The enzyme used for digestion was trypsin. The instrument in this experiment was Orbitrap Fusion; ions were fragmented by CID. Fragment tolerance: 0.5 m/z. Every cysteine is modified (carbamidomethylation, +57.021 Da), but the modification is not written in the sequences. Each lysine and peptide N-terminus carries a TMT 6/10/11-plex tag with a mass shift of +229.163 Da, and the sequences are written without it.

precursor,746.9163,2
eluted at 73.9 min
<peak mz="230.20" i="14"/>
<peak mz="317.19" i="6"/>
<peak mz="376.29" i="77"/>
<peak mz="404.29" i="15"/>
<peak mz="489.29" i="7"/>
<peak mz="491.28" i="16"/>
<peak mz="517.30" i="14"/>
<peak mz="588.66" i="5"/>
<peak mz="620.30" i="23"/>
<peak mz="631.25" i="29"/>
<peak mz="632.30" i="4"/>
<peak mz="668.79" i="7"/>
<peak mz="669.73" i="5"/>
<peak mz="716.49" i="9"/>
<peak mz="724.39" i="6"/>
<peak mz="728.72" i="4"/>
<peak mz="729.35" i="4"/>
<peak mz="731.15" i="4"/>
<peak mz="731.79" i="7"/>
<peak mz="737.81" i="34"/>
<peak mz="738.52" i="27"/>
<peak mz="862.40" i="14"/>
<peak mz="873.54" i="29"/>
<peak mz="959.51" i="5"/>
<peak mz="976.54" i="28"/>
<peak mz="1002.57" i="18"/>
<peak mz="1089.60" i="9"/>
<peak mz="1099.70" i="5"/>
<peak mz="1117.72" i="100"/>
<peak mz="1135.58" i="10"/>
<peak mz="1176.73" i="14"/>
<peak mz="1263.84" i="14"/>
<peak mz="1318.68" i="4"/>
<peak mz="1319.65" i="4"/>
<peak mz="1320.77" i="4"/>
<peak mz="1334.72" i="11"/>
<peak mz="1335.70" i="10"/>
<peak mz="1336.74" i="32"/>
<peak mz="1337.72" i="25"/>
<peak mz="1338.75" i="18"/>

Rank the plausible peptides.
SSINLEEDK
Chance of being right: 0.99
Alternative assignments: n/a

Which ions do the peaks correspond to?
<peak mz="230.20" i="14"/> n/a
<peak mz="317.19" i="6"/> b1
<peak mz="376.29" i="77"/> y1 or a2
<peak mz="404.29" i="15"/> b2
<peak mz="489.29" i="7"/> a3
<peak mz="491.28" i="16"/> y2
<peak mz="517.30" i="14"/> b3
<peak mz="588.66" i="5"/> n/a
<peak mz="620.30" i="23"/> y3
<peak mz="631.25" i="29"/> b4
<peak mz="632.30" i="4"/> b4 isotope
<peak mz="668.79" i="7"/> n/a
<peak mz="669.73" i="5"/> n/a
<peak mz="716.49" i="9"/> a5
<peak mz="724.39" i="6"/> n/a
<peak mz="728.72" i="4"/> n/a
<peak mz="729.35" i="4"/> n/a
<peak mz="731.15" i="4"/> n/a
<peak mz="731.79" i="7"/> n/a
<peak mz="737.81" i="34"/> prec-H2O^2
<peak mz="738.52" i="27"/> n/a
<peak mz="862.40" i="14"/> y5
<peak mz="873.54" i="29"/> b6
<peak mz="959.51" i="5"/> y6-NH3
<peak mz="976.54" i="28"/> y6
<peak mz="1002.57" i="18"/> b7
<peak mz="1089.60" i="9"/> y7
<peak mz="1099.70" i="5"/> b8-H2O
<peak mz="1117.72" i="100"/> b8
<peak mz="1135.58" i="10"/> n/a
<peak mz="1176.73" i="14"/> y8
<peak mz="1263.84" i="14"/> n/a
<peak mz="1318.68" i="4"/> n/a
<peak mz="1319.65" i="4"/> n/a
<peak mz="1320.77" i="4"/> n/a
<peak mz="1334.72" i="11"/> n/a
<peak mz="1335.70" i="10"/> n/a
<peak mz="1336.74" i="32"/> n/a
<peak mz="1337.72" i="25"/> n/a
<peak mz="1338.75" i="18"/> n/a

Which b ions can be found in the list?
b1, b2, b3, b4, b6, b7 and b8.

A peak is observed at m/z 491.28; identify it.
Identity of m/z 491.28: y2 - the last 2 residues (DK), charge 1+.

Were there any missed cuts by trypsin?
Zero missed sites.